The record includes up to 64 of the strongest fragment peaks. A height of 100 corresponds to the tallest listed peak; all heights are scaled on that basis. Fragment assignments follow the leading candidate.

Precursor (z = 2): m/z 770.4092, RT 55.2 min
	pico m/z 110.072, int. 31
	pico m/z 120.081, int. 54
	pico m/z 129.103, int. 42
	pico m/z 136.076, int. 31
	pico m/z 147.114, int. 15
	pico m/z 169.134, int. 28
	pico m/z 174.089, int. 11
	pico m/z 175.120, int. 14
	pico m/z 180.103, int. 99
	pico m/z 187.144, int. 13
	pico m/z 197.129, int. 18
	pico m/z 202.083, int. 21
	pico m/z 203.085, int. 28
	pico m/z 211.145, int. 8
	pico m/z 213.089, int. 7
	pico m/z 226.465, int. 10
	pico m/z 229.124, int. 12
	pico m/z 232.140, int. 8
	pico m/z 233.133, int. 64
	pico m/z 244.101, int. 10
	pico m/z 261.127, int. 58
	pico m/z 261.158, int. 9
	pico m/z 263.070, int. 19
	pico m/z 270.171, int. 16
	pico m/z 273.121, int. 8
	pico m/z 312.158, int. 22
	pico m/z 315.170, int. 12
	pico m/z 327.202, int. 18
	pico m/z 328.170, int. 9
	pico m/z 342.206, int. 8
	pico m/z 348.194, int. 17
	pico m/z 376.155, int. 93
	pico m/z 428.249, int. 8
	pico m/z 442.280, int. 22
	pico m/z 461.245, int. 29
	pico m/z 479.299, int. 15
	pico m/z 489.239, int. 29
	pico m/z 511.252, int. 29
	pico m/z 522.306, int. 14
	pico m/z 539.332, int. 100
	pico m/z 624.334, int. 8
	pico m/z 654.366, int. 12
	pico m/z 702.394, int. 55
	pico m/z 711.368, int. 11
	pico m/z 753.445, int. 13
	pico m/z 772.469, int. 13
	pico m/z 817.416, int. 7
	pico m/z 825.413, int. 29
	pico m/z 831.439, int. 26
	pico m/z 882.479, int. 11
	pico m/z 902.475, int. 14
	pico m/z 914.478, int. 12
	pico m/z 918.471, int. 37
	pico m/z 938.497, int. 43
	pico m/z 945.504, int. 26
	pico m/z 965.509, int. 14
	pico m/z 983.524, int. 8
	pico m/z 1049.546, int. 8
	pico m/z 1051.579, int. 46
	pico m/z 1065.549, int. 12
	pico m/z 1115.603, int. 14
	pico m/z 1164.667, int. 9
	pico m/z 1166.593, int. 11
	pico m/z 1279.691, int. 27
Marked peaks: 147.11: y1 +K; 261.16: y2 +N; 511.25: y4 +YS; 624.33: y5 +L; 711.37: y6 +S; 825.41: y7 +N; 938.50: y8 +I; 1051.58: y9 +I; 1164.67: y10 +I; 1279.69: y11 +D; 261.13: b2 +LM(ox); 376.16: b3 +D; 489.24: b4 +I; 129.10: y1-H2O; 197.13: b2-CH4SO; 312.16: b3-CH4SO; 233.13: a2; 461.25: a4; 315.17: internal INS; 342.21: internal DII; 428.25: internal IINS; 136.08: imm Y
Peptide call: LM(ox)DIIINSLYSNK
Estimated probability: 50%
Could also be: LM(ox)DILINSLYSNK, probability 50%
The I/L forms fit the peaks equally well.
Probably co-isolated: M(ox)IPTKPMVVETFSEYPPLGR (3+), giving 175.12: y1; 232.14: y2; 442.28: y4; 539.33: y5; 702.39: y6; 831.44: y7; 918.47: y8; 1166.59: y10

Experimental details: Enzymatic digestion was performed using trypsin. For these spectra the fragmentation method was HCD.